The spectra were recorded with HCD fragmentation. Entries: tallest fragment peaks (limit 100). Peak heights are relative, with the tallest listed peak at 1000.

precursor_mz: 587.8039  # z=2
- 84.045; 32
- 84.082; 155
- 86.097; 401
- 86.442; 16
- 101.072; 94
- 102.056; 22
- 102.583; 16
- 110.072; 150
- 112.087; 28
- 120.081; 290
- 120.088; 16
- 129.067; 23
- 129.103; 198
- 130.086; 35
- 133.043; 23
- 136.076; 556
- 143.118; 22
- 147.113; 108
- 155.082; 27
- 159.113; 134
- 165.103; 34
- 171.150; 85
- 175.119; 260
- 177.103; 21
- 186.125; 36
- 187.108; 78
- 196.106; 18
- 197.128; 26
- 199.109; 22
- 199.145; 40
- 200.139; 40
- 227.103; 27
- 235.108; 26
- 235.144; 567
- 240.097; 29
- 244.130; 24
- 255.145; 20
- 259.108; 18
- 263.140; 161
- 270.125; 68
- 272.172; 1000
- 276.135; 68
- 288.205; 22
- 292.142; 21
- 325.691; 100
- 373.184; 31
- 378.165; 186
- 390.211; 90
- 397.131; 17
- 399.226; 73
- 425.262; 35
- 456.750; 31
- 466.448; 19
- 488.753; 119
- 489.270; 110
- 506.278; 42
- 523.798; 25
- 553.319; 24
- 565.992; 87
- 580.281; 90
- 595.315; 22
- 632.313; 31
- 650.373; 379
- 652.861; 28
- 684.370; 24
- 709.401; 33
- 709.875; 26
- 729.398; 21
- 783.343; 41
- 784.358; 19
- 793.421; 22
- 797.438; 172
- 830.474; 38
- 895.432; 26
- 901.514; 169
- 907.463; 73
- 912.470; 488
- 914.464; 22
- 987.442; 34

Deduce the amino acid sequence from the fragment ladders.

For the precursor at m/z 587.8039 in charge state 2+, the neutral mass is 1173.593 Da.

Reading from the C-terminal end, the y series starts at water plus a proton (19.018):
y1 175.119: +156.101 = R
y2 288.205: +113.086 = L/I
y3 425.262: +137.057 = H
y4 553.319: +128.057 = Q
y5 650.373: +97.054 = P
y6 797.438: +147.065 = F
y7 912.470: +115.032 = D
What remains between the final y ion and the whole peptide (MH+)? 262.13 = a gap that could be V + Y

The b series is read from the N-terminus and starts from a proton (1.007):
b2 263.140: +262.133 = a gap that could be V + Y
b3 378.165: +115.025 = D

These steps get as far as [262.133 Da]DFPQHLR, leaving the gaps open. L stands for leucine or isoleucine, which have the same mass.

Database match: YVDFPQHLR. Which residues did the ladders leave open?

Gap 262.133 -> YV (262.132)
Whole peptide: calculated 1173.593 Da, measured 1173.593.

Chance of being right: 99%
Annotation:
- y1, 175.12
- y2, 288.21
- y3, 425.26
- y4, 553.32
- y5, 650.37
- y5^2, 325.69
- y6, 797.44
- y6^2, 399.23
- y7, 912.47
- y8^2, 506.28
- b2, 263.14
- b3, 378.17
- y7-NH3, 895.43
- a2, 235.14
- imm(Q-NH3), 84.05
- imm(L/I), 86.10
- imm(Q), 101.07
- imm(H), 110.07
- imm(R-NH3), 112.09
- imm(F), 120.08
- imm(Y), 136.08